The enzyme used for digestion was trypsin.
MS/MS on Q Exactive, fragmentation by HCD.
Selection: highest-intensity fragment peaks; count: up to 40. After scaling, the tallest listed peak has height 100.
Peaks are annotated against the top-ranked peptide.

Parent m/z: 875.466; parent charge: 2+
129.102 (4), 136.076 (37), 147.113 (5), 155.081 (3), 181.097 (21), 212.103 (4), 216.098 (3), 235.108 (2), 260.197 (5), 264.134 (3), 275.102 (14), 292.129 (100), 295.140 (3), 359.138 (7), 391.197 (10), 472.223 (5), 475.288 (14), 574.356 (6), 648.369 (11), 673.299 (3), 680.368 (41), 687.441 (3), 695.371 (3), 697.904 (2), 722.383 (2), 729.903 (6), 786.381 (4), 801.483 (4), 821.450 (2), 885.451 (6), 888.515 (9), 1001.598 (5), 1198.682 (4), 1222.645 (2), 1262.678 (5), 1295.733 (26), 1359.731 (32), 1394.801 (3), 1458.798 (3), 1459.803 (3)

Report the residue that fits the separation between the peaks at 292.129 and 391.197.
Observed 99.068, residue mass 99.068, matched to valine (V).

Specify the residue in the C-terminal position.
It is lysine (K).

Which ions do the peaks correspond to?
y1-H2O+ = 129.102 | immonium Y = 136.076 | y1+ = 147.113 | int PG = 155.081 | int PGG = 212.103 | int SQ = 216.098 | y2+ = 260.197 | a2+ = 264.134 | b2-NH3+ = 275.102 | b2+ = 292.129 | int PGGM[+15.9949] = 359.138 | b3+ = 391.197 | int PGGM[+15.9949]L = 472.223 | y4+ = 475.288 | y5+ = 574.356 | y13-CH4SO++ = 648.369 | y13++ = 680.368 | y6+ = 687.441 | y14-CH4SO++ = 697.904 | y14++ = 729.903 | y7+ = 801.483 | b9-CH4SO+ = 885.451 | y8+ = 888.515 | y9+ = 1001.598 | y12-CH4SO+ = 1198.682 | y12+ = 1262.678 | y13-CH4SO+ = 1295.733 | y13+ = 1359.731 | y14-CH4SO+ = 1394.801 | y14+ = 1458.798 | y14+ isotope = 1459.803

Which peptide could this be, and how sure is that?
YQVPGGM[+15.9949]LSNLVSQLK (almost certain)